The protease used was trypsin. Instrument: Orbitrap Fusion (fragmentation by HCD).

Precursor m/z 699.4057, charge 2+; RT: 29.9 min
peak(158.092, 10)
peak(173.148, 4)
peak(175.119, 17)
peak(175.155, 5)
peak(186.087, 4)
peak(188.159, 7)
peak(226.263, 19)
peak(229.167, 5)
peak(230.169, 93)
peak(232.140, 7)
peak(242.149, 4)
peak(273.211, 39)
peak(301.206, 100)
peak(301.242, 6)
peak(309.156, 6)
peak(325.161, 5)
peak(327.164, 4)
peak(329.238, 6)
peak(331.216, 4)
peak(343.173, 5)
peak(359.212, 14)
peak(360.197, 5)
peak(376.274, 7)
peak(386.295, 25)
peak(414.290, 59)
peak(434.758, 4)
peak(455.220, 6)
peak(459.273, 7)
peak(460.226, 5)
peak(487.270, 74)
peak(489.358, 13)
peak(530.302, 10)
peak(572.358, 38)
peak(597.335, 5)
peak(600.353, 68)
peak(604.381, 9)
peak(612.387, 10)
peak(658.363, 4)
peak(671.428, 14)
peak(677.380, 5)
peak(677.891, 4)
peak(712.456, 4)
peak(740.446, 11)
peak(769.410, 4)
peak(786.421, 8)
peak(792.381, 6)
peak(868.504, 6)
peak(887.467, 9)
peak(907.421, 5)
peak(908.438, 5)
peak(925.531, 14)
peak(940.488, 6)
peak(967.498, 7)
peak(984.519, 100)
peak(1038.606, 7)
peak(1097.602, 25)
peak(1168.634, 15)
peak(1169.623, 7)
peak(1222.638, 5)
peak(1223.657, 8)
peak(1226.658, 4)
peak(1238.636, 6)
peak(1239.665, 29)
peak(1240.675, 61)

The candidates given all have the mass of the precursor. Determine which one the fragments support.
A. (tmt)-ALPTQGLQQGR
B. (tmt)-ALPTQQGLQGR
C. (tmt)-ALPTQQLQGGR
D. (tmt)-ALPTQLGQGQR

The answer is B. The b and y ions that match come to 13 for A, 16 for B, 13 for C and 12 for D.

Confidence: secure
Explained peaks: 158.092 [y1-17] | 175.119 [y1] | 186.087 [QG internal] | 230.169 [whole tag] | 232.140 [y2] | 242.149 [LQ internal] | 273.211 [a1] | 301.206 [b1] | 309.156 [PTQ-18 internal] | 327.164 [PTQ internal] | 343.173 [y3-17] | 360.197 [y3] | 386.295 [a2] | 414.290 [b2] | 455.220 [PTQQ internal] | 530.302 [y5] | 612.387 [b4] | 658.363 [y6] | 712.456 [a5] | 740.446 [b5] | 786.421 [y7] | 868.504 [b6] | 887.467 [y8] | 925.531 [b7] | 967.498 [y9-17] | 984.519 [y9] | 1038.606 [b8] | 1097.602 [y10]